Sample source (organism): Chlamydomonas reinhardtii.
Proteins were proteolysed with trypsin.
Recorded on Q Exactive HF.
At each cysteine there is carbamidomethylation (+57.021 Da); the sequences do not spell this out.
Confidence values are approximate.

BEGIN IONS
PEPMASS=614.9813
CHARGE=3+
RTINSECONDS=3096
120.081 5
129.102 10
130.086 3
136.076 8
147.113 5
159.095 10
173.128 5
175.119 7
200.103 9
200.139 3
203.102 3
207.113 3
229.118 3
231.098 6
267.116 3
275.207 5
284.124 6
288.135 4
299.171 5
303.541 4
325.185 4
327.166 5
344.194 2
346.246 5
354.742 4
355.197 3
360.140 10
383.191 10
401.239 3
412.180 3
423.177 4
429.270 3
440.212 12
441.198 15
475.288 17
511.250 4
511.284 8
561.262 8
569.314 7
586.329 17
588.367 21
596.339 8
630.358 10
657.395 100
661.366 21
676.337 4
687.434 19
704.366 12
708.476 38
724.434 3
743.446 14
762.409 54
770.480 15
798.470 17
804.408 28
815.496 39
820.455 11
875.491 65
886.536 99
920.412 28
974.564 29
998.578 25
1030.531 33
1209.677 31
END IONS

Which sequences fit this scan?
AQTEEFYVITWEAKK (prob. 99%)

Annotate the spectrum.
y1 +K at 147.113; y2 +K at 275.207; y3 +A at 346.246; y4 +E at 475.288; y5 +W at 661.366; y6 +T at 762.409; y7 +I at 875.491; y8 +V at 974.564; y9^2 +Y at 569.314; b2 +AQ at 200.103; y1-H2O at 129.102; y1-NH3 at 130.086; b3-NH3 at 284.124; b4-H2O at 412.180; internal-TEE at 360.140; immonium F at 120.081; immonium Y at 136.076
Likely co-fragmented peptide: ASSVAQVLNTLK (2+), giving y5 at 588.367; y6 at 687.434; y7 at 815.496; y8 at 886.536